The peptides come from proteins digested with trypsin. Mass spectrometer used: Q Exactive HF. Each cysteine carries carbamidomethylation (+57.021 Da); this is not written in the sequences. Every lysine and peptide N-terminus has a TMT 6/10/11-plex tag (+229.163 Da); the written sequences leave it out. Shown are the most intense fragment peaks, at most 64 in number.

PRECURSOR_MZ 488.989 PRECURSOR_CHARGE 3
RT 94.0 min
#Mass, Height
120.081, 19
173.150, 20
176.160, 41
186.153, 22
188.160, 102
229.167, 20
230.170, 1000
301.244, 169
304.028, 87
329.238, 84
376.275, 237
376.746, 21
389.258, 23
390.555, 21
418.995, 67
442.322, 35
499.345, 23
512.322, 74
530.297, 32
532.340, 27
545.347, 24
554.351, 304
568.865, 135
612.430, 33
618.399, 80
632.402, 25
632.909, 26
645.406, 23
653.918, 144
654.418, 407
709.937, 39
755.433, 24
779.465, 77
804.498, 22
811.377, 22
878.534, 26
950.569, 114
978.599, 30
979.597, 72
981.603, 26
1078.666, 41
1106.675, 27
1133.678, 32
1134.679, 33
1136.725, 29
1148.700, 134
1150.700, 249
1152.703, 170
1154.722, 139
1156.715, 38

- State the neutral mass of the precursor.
  It is 1463.945 Da, since (m/z − 1.00728) × 3 gives that value.

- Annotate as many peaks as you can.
    376.28 y1
  779.47 y5
  1136.73 y6
  568.87 y6++
  329.24 b1
  545.35 b6++
  301.24 a1
  120.08 Imm-F
  230.17 whole tag

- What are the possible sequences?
  VKFAGQK
P(correct): 0.95

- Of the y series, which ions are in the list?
  y1, y5 and y6.

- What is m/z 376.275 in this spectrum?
  Ion: y1. m/z: 376.275. Corresponds to the last residue (K), charge 1+.

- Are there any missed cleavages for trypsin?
  After K2; 1 in total.

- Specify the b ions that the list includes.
  b1 and b6.